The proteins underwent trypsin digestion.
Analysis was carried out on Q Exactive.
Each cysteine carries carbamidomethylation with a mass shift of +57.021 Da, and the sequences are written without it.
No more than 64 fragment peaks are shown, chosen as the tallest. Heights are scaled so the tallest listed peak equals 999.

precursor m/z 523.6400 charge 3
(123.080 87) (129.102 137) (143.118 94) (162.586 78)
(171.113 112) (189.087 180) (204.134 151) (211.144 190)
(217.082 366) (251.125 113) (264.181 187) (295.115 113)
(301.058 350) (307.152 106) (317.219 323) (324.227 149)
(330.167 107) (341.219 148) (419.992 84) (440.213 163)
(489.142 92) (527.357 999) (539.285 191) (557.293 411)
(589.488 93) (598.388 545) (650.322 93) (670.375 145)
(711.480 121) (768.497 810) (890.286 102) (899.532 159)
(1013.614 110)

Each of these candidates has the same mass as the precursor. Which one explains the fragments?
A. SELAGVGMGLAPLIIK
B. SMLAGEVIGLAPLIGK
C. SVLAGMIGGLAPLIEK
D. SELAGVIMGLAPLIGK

Answer: D, SELAGVIMGLAPLIGK. Match counts for b and y ions: 3 for A, 7 for B, 0 for C and 12 for D.

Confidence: near certain
Fragment assignments:
204.13,y2
317.22,y3
527.36,y5
264.18,y5++
598.39,y6
711.48,y7
768.50,y8
899.53,y9
217.08,b2
330.17,b3
557.29,b6
670.38,b7
129.10,y1-H2O
440.21,b5-H2O
539.29,b6-H2O
189.09,a2
143.12,int(GL-CO)
171.11,int(GL)
211.14,int(PL)
324.23,int(PLI)
341.22,int(LAGV)